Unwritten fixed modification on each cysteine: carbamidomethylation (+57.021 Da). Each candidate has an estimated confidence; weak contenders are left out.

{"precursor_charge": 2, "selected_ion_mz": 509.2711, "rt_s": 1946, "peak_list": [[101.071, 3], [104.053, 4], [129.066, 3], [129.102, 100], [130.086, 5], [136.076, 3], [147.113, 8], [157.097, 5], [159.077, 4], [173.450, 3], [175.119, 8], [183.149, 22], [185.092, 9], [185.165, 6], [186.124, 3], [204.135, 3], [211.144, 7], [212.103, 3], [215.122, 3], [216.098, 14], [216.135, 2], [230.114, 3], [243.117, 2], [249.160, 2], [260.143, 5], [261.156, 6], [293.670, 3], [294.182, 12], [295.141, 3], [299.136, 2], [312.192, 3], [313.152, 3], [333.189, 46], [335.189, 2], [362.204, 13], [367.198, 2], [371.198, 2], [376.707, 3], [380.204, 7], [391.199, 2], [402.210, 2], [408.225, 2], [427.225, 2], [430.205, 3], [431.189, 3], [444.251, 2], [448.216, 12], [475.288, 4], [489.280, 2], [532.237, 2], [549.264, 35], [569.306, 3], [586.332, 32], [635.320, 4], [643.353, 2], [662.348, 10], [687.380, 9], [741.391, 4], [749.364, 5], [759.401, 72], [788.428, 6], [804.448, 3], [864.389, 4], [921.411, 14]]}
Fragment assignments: 101.071: a2; 129.066: b2; 175.119: y1; 212.103: b3-H2O; 230.114: b3; 293.670: y5^2; 313.152: b4-H2O; 335.189: y6-H2O^2; 489.280: y4; 569.306: y5-NH3; 586.332: y5; 687.380: y6; 788.428: y7
Interpretation: GATTTPNSIR [90%]
Modifications: none
Chemical formula: C41H72N14O16
Calculated mass: 1016.5251 Da
Bond coverage: 6 of 9
Protein: Autotransporter beta-domain protein (HMPREF0397_1283, D5RDJ8)
Taxon: Fusobacterium nucleatum
Neutral mass: 1016.528 Da

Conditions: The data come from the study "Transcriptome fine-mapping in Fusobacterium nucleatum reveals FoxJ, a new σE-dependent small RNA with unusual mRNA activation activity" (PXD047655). The specimen is from Fusobacterium nucleatum subsp. nucleatum ATCC 23726. Sample conditions: strain: ATCC 23726; material: cells; genome: NZ_CP028109.1. Digest: trypsin. These are HCD spectra acquired on Orbitrap Fusion.